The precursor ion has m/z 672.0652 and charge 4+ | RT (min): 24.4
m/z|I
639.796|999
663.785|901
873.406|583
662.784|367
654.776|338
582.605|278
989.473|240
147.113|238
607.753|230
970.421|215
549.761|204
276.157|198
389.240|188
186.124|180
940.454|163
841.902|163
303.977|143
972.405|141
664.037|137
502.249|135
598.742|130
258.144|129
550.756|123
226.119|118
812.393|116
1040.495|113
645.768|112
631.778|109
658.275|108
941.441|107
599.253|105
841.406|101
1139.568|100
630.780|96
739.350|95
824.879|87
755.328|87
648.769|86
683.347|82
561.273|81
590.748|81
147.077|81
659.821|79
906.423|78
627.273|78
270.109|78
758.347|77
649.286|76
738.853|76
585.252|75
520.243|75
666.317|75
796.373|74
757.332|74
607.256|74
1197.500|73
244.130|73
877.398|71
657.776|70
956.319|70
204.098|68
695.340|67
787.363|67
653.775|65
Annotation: 147.11 y1+, 520.24 y4+, 649.29 y5+, 989.47 y8+, 659.82 y11++, 695.34 y12++, 738.85 y13++, 796.37 y14++, 824.88 y15++, 873.41 y16++, 582.61 y16+++, 186.12 b2+, 683.35 b7+, 812.39 b8+, 940.45 b9+, 841.41 y16-CH4SO++, 666.32 b7-NH3+, 639.80 b13-H2O++, 270.11 PGD internal, 627.27 PNTGQE internal, 739.35 y13++ isotope, 841.90 y16-CH4SO++ isotope
Peptide candidates:
* GKPNTGQEQPGDSATEVPSREPEM[Oxidation]K | 98%
PTMs: oxidation on M24
Explained intensity: 40%
Backbone bonds with an ion: 13 of 24
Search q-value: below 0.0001
Protein match: Protein OS-9 (OS9, Q3MHX6)
Position in protein: 379-403
Taxon: Bos taurus
Residues whose order the peaks leave open: G1-K2, P3-Q7, T15-V17, P18-R20, P22-M24

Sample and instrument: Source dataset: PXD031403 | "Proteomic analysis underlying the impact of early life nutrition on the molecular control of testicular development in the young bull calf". Sample organism: Bos taurus. The sample: material: testes parenchyma. Proteins were subjected to digestion with trypsin. MS/MS on Q Exactive, fragmentation by HCD.